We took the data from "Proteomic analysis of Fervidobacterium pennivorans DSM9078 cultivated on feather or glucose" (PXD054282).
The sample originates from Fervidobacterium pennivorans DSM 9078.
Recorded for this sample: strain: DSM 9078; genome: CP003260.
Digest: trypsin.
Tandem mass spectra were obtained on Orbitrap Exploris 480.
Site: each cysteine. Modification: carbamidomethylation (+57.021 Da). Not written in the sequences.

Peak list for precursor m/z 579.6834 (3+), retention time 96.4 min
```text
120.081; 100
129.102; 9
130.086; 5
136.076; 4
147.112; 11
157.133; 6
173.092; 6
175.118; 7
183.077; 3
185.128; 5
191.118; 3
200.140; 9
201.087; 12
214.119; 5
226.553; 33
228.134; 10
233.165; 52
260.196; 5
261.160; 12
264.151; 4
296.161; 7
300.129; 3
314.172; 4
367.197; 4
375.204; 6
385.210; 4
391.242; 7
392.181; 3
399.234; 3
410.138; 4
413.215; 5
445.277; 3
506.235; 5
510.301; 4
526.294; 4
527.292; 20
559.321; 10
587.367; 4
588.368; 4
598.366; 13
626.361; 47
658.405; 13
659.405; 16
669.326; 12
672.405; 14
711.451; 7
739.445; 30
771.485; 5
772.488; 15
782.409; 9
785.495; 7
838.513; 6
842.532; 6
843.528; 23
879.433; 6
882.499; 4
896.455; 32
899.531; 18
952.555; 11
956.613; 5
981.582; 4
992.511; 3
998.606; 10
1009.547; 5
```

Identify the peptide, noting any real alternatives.
* RIEQVIVNLLNNAIK: high, 99%

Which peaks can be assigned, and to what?
b5 (626.361), b6 (739.445), b4 (527.292), y8 (899.531), y6 (672.405), a5 (598.366), b8 (952.555), y1 (147.112), y9 (998.606), y5 (559.321), y1-18 (129.102), a6 (711.451), y7 (785.495), b7 (838.513), y2 (260.196), y1-17 (130.086), int LNNA (413.215), b4^2 (264.151), y9-17 (981.582), y8-17 (882.499), b3-18^2 (191.118), y4 (445.277), int NNA (300.129), b3 (399.234)
Further peaks fit a co-eluting peptide: EAIAIAWILR [z=2] - y1 (175.118), b2 (201.087), b3 (314.172), b4 (385.210), y4 (587.367), y5 (658.405), y6 (771.485)